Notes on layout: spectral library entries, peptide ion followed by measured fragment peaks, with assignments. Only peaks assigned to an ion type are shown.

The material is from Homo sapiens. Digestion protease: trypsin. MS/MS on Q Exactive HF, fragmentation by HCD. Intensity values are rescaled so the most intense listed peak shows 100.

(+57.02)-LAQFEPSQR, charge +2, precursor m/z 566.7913
BEGIN PEAKS
  101.071 [8] imm(Q)
  102.055 [2] imm(E)
  112.087 [2] imm(R-17)
  143.118 [100] a(1)
  158.092 [1] y(1)-17
  171.113 [1] b(1)
  175.119 [9] y(1)
  200.103 [3] int(AQ)
  214.155 [61] a(2)
  242.150 [23] b(2)
  244.135 [4] y(4)^2
  248.139 [1] int(QF-28)
  276.134 [2] int(QF)
  286.152 [1] y(2)-17
  370.208 [8] b(3)
  373.184 [2] y(3)-17
  387.169 [2] int(QFE-18)
  405.178 [3] int(QFE)
  437.215 [9] y(7)-18^2
  469.250 [2] y(4)-18
  470.236 [6] y(4)-17
  472.730 [2] y(8)-18^2
  487.262 [41] y(4)
  517.278 [1] b(4)
  557.781 [38] parent-18^2
  598.296 [2] y(5)-18
  616.301 [10] y(5)
  763.372 [24] y(6)
  873.427 [7] y(7)-18
  874.409 [10] y(7)-17
  891.431 [38] y(7)
  962.469 [20] y(8)
END PEAKS
How sure: strong

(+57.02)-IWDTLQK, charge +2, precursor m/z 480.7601
BEGIN PEAKS
  101.071 [4] imm(Q)
  129.102 [18] y(1)-18
  130.086 [4] y(1)-17
  143.118 [100] a(1)
  147.113 [8] y(1)
  159.092 [9] imm(W)
  187.143 [1] int(TL-28)
  215.139 [2] int(TL)
  217.082 [1] int(DT)
  242.149 [3] int(LQ)
  245.153 [2] y(4)^2
  257.161 [6] y(2)-18
  258.144 [9] y(2)-17
  275.171 [9] y(2)
  302.113 [2] int(WD)
  329.198 [11] a(2)
  343.198 [1] int(TLQ)
  357.191 [2] b(2)
  385.149 [2] int(WDT-18)
  387.196 [2] y(6)-17^2
  388.257 [4] y(3)
  403.161 [5] int(WDT)
  458.227 [1] int(DTLQ)
  472.217 [3] b(3)
  489.304 [9] y(4)
  516.248 [1] int(WDTL)
  555.254 [3] b(4)-18
  573.267 [2] b(4)
  604.331 [20] y(5)
  773.383 [2] y(6)-17
  790.410 [21] y(6)
END PEAKS
How sure: strong

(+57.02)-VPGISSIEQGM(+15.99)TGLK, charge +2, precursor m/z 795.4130
BEGIN PEAKS
  101.071 [8] imm(Q)
  129.102 [100] a(1)
  130.087 [4] y(1)-17
  147.113 [10] y(1)
  155.082 [20] int(PG)
  201.124 [3] int(IS)
  226.155 [8] a(2)
  254.150 [13] b(2)
  268.164 [15] int(PGI)
  311.172 [14] b(3)
  317.219 [5] y(3)
  355.197 [8] int(PGIS)
  396.261 [7] a(4)
  424.257 [9] b(4)
  511.286 [5] b(5)
  622.325 [7] y(6)
  685.373 [19] y(14)-64^2
  717.369 [37] y(14)^2
  750.387 [8] y(7)
  815.427 [6] y(8)-64
  861.422 [3] y(8)-18
  879.430 [16] y(8)
  992.508 [7] y(9)
  1015.544 [5] y(10)-64
  1079.535 [8] y(10)
  1102.578 [12] y(11)-64
  1166.571 [17] y(11)
  1336.667 [6] y(13)
  1433.719 [6] y(14)
END PEAKS
How sure: strong

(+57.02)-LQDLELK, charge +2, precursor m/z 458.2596
BEGIN PEAKS
  101.071 [5] imm(Q)
  102.056 [2] imm(E)
  129.102 [19] y(1)-18
  130.087 [14] y(1)-17
  143.118 [100] a(1)
  147.113 [21] y(1)
  242.185 [3] y(2)-18
  260.197 [19] y(2)
  271.176 [1] a(2)
  299.172 [4] b(2)
  340.151 [3] int(DLE-18)
  357.177 [2] int(QDL)
  358.161 [6] int(DLE)
  371.230 [4] y(3)-18
  389.239 [3] y(3)
  414.202 [5] b(3)
  486.220 [3] int(QDLE)
  502.322 [6] y(4)
  527.284 [2] b(4)
  617.351 [16] y(5)
  727.398 [4] y(6)-18
  728.388 [11] y(6)-17
  745.411 [9] y(6)
END PEAKS
How sure: strong

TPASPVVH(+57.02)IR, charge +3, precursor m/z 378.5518
BEGIN PEAKS
  112.087 [5] imm(R-17)
  171.113 [27] a(2)
  175.119 [34] y(1)
  199.108 [9] b(2)
  241.645 [13] y(3)^2
  256.128 [16] int(PAS)
  270.147 [8] b(3)
  288.203 [11] y(2)
  291.179 [11] y(4)^2
  296.196 [7] int(PVV)
  340.715 [5] y(5)^2
  344.870 [69] y(9)^3
  389.240 [100] y(6)^2
  432.756 [55] y(7)^2
  468.274 [13] y(8)^2
  482.283 [35] y(3)
  581.352 [45] y(4)
  680.422 [20] y(5)
  777.472 [29] y(6)
END PEAKS
How sure: strong